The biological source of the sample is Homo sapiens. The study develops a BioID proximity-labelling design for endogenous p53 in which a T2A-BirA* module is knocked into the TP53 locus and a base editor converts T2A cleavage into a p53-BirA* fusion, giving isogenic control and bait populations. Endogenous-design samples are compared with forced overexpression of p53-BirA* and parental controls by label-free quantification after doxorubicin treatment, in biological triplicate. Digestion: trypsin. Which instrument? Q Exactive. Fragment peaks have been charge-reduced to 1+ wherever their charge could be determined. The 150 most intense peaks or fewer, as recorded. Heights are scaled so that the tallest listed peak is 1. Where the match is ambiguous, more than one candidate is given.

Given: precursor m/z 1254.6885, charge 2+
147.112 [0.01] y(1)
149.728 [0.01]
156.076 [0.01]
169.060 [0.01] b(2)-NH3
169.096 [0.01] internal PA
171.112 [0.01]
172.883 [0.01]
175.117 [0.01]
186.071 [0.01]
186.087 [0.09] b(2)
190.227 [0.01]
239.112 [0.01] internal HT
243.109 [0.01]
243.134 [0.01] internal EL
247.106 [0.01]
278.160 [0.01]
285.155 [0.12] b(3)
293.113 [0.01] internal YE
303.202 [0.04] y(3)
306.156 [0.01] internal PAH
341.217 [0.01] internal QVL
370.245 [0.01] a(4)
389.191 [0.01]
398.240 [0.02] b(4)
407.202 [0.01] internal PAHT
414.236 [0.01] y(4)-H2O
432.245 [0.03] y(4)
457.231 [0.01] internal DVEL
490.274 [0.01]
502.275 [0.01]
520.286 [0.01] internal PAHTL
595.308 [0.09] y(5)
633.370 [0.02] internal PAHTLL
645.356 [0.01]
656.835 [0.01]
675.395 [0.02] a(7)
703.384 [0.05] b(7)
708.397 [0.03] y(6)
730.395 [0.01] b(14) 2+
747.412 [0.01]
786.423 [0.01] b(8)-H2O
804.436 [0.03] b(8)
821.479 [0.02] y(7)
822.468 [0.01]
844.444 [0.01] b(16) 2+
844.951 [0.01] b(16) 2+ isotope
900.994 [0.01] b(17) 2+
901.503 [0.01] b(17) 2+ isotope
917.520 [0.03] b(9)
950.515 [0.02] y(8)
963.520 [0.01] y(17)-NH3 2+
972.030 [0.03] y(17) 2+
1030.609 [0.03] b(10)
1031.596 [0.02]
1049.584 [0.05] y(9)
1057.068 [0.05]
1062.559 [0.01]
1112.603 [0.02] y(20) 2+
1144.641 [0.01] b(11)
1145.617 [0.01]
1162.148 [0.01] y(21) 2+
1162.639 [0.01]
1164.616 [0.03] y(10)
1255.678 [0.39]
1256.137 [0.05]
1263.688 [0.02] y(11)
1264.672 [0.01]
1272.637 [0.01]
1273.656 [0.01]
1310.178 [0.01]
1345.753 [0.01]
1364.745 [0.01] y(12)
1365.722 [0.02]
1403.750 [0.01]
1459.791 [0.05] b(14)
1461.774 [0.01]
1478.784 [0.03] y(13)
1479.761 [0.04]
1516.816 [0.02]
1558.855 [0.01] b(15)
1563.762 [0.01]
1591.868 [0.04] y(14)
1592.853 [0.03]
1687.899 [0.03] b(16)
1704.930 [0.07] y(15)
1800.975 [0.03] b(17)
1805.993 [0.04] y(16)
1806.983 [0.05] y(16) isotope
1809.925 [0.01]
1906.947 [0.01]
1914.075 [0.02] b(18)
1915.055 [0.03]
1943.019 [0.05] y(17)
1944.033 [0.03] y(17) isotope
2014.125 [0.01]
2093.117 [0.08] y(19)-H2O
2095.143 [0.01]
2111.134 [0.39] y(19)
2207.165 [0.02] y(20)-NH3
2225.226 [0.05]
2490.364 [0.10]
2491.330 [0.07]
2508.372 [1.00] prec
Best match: GQVLPAHTLLNTVDVELIYEGVK (prob. 99%)
Mods: none
Molecular formula: C114H186N28O35
Calculated mass: 2507.3635 Da
Error: -0.4 ppm
Intensity explained: 73%
Bond coverage: 19 of 22
Protein: Acetyl-CoA carboxylase 1 (ACACA, Q13085)
Location: 658-680
Species: Homo sapiens
Precursor neutral mass: 2507.362 Da
Stretches of unproven order: G1-Q2, P5-A6, G21-V22